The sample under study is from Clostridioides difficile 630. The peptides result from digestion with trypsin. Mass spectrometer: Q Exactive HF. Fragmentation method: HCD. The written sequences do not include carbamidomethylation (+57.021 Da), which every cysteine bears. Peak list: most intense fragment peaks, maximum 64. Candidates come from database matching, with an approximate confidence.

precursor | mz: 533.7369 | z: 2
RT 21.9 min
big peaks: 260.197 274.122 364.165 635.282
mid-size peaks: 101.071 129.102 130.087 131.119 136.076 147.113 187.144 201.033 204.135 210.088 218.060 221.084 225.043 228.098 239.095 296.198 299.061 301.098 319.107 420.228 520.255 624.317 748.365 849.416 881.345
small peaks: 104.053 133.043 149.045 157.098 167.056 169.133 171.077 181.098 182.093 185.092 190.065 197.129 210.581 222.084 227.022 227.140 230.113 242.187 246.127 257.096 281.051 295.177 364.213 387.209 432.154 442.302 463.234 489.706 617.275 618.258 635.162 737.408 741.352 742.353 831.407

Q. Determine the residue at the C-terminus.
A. Lysine, written K.

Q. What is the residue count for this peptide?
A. A total of 10 residues.

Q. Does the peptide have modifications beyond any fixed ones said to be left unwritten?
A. Yes, the following: deamidation on N5.

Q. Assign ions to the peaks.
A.
y1 +K: 147.11
y2 +G: 204.14
y3 +C: 364.17
y4 +V: 463.23
y5 +G: 520.26
y6 +N(deam): 635.28
y7 +I: 748.37
y8 +T: 849.42
b2 +GC: 218.06
b3 +T: 319.11
y1-H2O: 129.10
y1-NH3: 130.09
y6-NH3: 618.26
y8-H2O: 831.41
b3-H2O: 301.10
a2: 190.07
internal N(deam)GVC: 432.15
imm C(cam): 133.04

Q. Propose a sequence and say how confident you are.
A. GCTIN(deam)GVCGK
P(correct): 0.99

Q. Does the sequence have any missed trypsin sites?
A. None.